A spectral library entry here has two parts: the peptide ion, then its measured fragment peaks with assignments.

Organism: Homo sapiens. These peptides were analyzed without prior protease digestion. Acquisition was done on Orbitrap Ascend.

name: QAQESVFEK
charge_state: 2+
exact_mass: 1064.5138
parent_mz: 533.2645
m_z: [120.081, 129.102, 130.086, 135.035, 136.076, 147.113, 155.082, 159.113, 173.129, 201.123, 221.085, 229.094, 244.130, 258.145, 261.156, 276.156, 311.136, 328.162, 365.146, 374.240, 423.225, 424.712, 491.225, 500.789, 511.248, 537.304, 609.323, 636.369, 720.353, 738.370, 750.411, 847.426, 848.418, 849.399, 864.458, 866.448, 879.459, 901.399, 937.459, 1047.511]
i: [5, 16, 6, 5, 6, 8, 8, 5, 85, 10, 7, 7, 4, 6, 12, 5, 10, 11, 5, 8, 11, 5, 5, 5, 5, 26, 15, 8, 5, 13, 11, 7, 6, 8, 94, 11, 5, 4, 6, 100]
assignment: ["imm(F)", "y1-H2O", "y1-NH3", null, null, "y1", null, null, null, null, null, null, null, "y2-H2O", null, "y2", "b3-NH3", "b3", null, null, "y3", "y7-H2O^2", null, null, null, null, "y5", null, "y6-H2O", "y6", null, null, "y7-H2O", "y7-NH3", null, null, null, "b8-H2O", "y8", null]
Confidence: firm, 99%

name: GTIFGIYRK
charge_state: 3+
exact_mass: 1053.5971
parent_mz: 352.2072
m_z: [113.071, 120.081, 129.102, 130.086, 136.076, 147.113, 159.076, 169.133, 177.102, 187.144, 188.071, 205.097, 207.113, 226.155, 233.165, 254.150, 261.160, 273.076, 285.228, 286.188, 303.145, 303.215, 318.181, 334.136, 338.182, 430.245, 449.248, 451.266, 458.240, 466.277, 490.276, 508.288, 579.361, 619.355, 636.383, 655.357, 783.451, 835.523, 894.563, 1036.592]
i: [7, 65, 4, 3, 9, 2, 3, 2, 2, 14, 17, 13, 2, 8, 19, 3, 12, 2, 5, 3, 5, 3, 2, 2, 13, 5, 3, 3, 2, 33, 4, 28, 19, 5, 100, 12, 75, 4, 8, 3]
assignment: [null, "imm(F)", "y1-H2O", "y1-NH3", "imm(Y)", "y1", "b2", null, "FG-CO internal", null, null, "FG internal", null, null, "IF-CO internal", "b3-H2O", "IF internal", null, null, "y2-NH3", null, "y2", "IFG internal", null, null, null, "y3-NH3", null, "b5-H2O", "y3", "GIYR internal", null, "y4", "y5-NH3", "y5", null, "y6", null, null, null]
Confidence: firm, 99%

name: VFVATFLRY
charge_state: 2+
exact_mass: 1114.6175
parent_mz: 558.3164
m_z: [120.081, 133.086, 136.076, 143.118, 165.055, 171.113, 171.149, 173.128, 182.081, 185.165, 219.149, 229.155, 247.144, 259.075, 302.149, 321.154, 338.183, 346.212, 426.743, 440.717, 451.268, 535.330, 589.349, 595.351, 598.337, 607.358, 699.383, 702.361, 706.423, 708.438, 734.432, 753.405, 770.420, 809.438, 837.487, 851.477, 869.488, 878.579, 957.518, 1016.557]
i: [38, 8, 5, 3, 3, 2, 2, 4, 5, 3, 74, 2, 32, 2, 3, 2, 4, 7, 3, 2, 2, 3, 2, 2, 15, 3, 37, 5, 4, 3, 2, 2, 86, 4, 4, 7, 100, 2, 4, 13]
assignment: ["imm(F)", null, "imm(Y)", "VA-CO internal", null, "VA internal", null, null, "y1", null, "a2", null, "b2", null, null, "y2-NH3", "y2", "b3", null, null, "y3", null, null, null, "y4", null, "y5", null, null, null, null, null, "y6", null, null, "y7-H2O", "y7", null, null, "y8"]
Confidence: firm, 99%